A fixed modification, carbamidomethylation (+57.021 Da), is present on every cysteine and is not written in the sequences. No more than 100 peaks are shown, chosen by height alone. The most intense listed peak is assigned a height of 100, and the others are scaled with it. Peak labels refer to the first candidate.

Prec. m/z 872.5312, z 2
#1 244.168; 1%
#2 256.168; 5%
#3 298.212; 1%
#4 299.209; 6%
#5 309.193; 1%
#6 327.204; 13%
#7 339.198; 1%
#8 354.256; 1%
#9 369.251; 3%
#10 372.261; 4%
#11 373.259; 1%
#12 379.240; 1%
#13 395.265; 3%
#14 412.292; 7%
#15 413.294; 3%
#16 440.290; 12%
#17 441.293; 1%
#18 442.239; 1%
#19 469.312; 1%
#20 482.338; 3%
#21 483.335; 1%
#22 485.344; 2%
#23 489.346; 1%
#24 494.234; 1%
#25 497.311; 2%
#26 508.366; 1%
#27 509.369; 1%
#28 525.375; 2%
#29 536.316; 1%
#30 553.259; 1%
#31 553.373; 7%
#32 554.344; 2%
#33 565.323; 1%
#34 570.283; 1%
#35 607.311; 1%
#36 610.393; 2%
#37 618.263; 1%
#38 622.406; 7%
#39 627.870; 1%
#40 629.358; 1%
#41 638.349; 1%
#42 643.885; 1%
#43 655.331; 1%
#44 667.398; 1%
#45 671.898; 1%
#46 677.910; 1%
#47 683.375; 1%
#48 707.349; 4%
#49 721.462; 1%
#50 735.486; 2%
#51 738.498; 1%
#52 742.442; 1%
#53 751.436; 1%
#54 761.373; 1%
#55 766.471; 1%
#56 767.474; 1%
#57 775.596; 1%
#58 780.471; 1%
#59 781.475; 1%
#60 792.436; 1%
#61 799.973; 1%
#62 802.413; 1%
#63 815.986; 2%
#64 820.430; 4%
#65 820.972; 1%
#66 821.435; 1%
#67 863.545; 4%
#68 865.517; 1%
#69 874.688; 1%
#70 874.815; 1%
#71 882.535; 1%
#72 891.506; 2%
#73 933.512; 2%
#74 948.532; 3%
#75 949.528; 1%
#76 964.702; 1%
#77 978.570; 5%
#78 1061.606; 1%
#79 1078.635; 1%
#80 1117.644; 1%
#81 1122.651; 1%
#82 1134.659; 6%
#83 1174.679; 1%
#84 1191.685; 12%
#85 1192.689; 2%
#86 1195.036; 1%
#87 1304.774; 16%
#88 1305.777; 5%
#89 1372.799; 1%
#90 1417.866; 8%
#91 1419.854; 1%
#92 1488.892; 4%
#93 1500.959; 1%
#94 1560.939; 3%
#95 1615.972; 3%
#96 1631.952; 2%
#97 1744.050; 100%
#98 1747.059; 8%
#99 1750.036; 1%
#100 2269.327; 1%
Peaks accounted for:
244.168 → y2 +PK
372.261 → y3 +K
485.344 → y4 +I
622.406 → y5 +H
735.486 → y6 +I
863.545 → y7 +Q
978.570 → y8 +D
1134.659 → y10 +GV
1191.685 → y11 +G
1304.774 → y12 +L
1417.866 → y13 +I
1488.892 → y14 +A
780.471 → y15^2 +A
815.986 → y16^2 +A
256.168 → b3 +LAA
327.204 → b4 +A
440.290 → b5 +I
553.373 → b6 +L
610.393 → b7 +G
766.471 → b9 +GV
1122.651 → b12 +DQI
1372.799 → b14 +HI
1117.644 → y10-NH3
1174.679 → y11-NH3
643.885 → y12-H2O^2
309.193 → b4-H2O
742.442 → b15-NH3^2
299.209 → a4
412.292 → a5
525.375 → a6
1744.050 → parent
298.212 → internal AIL
369.251 → internal AAIL
494.234 → internal DQIH
413.294 → a5 isotope
441.293 → b5 isotope
767.474 → b9 isotope
1192.689 → y11 isotope
1305.777 → y12 isotope
Shortlist:
1) LAAAILGGVDQIHIKPK: 99%
Modified residues: none; Chemical formula: C80H138N22O21; Theoretical neutral mass: 1743.0407 Da; Share of listed intensity explained: 77%; Bonds covered: 14 of 16; Protein: RNA 2'-O-methyltransferase FBLL1 (Fbll1, Q80WS3); Taxon: Mus musculus; Precursor neutral mass: 1743.048 Da

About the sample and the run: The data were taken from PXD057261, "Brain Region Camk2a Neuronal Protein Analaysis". This one is from Mus musculus. Recorded for this sample: extract: BONCAT-labelled protein enrichment (DBCO beads). Protease: trypsin. Mass spectrometer: timsTOF Pro.